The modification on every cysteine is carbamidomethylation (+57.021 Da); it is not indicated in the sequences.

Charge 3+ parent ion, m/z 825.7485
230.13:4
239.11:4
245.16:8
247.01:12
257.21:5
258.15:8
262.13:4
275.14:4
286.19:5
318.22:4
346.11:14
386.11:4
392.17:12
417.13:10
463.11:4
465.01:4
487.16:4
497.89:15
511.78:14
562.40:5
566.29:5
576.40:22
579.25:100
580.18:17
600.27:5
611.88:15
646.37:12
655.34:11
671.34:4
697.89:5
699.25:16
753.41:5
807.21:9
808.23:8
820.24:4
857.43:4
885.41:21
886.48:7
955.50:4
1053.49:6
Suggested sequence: TNRDIVWHEASITKEEYQQK (very high)
PTMs: none | Formula: C108H167N31O36 | Calculated mass: 2474.2190 Da | Error: +1.9 ppm | From protein: Probable adenylyl-sulfate kinase (cysC, O34577) | Residues whose order the peaks leave open: T1-D4, T13-E16, Y17-Q18, Q19-K20
Marked peaks: 275.14 -> y2+; 566.29 -> y4+; 1053.49 -> y8+; 487.16 -> b4+; 600.27 -> b5+; 699.25 -> b6+; 885.41 -> b7+; 511.78 -> b8++; 576.40 -> b9++; 611.88 -> b10++; 655.34 -> b11++; 955.50 -> b16++; 257.21 -> y2-H2O+; 258.15 -> y2-NH3+; 386.11 -> y3-NH3+; 807.21 -> y6-NH3+; 646.37 -> b11-H2O++; 753.41 -> b13-H2O++; 671.34 -> a6+; 857.43 -> a7+; 886.48 -> b7+ 13C

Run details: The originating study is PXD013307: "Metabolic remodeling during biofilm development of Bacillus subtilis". Sample origin: Bacillus subtilis subsp. subtilis NCIB 3610 = ATCC 6051 = DSM 10. Experimental condition: strain: NCIB 3610; material: pellicle biofilm cells; time: 28 h. The proteins were cleaved with trypsin. The fragmentation method was HCD. Fragment masses are of low resolution, good to about 0.5 m/z.